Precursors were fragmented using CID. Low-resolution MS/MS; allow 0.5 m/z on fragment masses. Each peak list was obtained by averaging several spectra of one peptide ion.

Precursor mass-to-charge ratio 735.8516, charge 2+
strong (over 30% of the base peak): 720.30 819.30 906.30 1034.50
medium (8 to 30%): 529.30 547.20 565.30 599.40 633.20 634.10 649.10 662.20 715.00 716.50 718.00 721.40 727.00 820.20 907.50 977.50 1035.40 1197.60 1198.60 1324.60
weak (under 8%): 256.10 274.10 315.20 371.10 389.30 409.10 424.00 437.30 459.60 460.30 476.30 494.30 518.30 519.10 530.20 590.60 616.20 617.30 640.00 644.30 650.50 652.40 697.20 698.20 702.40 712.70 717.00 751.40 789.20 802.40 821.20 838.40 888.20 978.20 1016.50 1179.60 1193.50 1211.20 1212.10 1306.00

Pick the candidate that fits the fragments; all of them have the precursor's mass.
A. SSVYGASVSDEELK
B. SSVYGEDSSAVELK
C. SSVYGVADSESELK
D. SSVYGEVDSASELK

It is A, SSVYGASVSDEELK.

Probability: 99%
Assignments: 389.30: y3; 518.30: y4; 633.20: y5; 720.30: y6; 819.30: y7; 906.30: y8; 977.50: y9; 1034.50: y10; 1197.60: y11; 599.40: y11++; 649.10: y12++; 274.10: b3; 437.30: b4; 494.30: b5; 565.30: b6; 652.40: b7; 751.40: b8; 838.40: b9; 1324.60: b13; 616.20: y5-NH3; 702.40: y6-H2O; 802.40: y7-NH3; 1016.50: y10-H2O; 1179.60: y11-H2O; 256.10: b3-H2O; 476.30: b5-H2O; 547.20: b6-H2O; 1193.50: b12-H2O; 727.00: prec-H2O++; 634.10: y5 iso1; 721.40: y6 iso1; 820.20: y7 iso1; 1035.40: y10 iso1; 1198.60: y11 iso1